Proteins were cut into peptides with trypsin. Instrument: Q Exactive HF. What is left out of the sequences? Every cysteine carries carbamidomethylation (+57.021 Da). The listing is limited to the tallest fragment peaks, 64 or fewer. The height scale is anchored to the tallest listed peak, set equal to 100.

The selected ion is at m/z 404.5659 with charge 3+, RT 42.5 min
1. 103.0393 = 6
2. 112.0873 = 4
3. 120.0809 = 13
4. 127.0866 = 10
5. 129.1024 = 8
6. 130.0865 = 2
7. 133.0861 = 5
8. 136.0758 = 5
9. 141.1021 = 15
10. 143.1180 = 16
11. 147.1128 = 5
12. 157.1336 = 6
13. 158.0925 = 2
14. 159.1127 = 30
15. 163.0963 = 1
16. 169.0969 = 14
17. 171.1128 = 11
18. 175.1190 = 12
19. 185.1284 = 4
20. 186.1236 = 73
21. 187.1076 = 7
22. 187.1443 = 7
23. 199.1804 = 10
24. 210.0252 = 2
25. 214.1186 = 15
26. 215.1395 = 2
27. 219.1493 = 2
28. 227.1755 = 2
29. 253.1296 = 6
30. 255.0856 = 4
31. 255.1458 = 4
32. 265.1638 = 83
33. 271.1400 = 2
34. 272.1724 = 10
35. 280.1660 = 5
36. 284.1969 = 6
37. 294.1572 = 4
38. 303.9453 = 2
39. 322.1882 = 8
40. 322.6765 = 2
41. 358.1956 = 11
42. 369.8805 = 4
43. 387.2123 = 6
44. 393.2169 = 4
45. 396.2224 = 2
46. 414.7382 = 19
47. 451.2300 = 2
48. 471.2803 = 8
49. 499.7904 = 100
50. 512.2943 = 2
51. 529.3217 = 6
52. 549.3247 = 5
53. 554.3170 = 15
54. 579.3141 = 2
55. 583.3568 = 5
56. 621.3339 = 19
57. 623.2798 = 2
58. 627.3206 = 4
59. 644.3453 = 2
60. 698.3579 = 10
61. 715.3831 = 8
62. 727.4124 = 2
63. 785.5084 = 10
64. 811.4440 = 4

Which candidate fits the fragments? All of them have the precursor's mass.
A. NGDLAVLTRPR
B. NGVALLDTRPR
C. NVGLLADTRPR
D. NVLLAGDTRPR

Answer: C (NVGLLADTRPR). In terms of matched b and y ions, the counts are 5 for A, 9 for B, 14 for C and 9 for D.

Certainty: very strong, 99%
Identified fragments: 112.0873 immonium R-NH3, 143.1180 int(GL-CO), 157.1336 int(LA-CO), 158.0925 y1-NH3, 171.1128 int(GL), 175.1190 y1, 185.1284 int(LA), 186.1236 a2, 199.1804 int(LL-CO), 214.1186 b2, 227.1755 int(LL), 253.1296 b3-H2O, 255.1458 y2-NH3, 265.1638 y4^2+, 271.1400 b3, 272.1724 y2, 284.1969 int(GLL), 322.6765 y5^2+, 358.1956 y6^2+, 414.7382 y7^2+, 471.2803 y8^2+, 499.7904 y9^2+, 512.2943 y4-NH3, 529.3217 y4, 549.3247 y10^2+, 627.3206 y5-NH3, 644.3453 y5, 698.3579 y6-NH3, 715.3831 y6, 811.4440 y7-NH3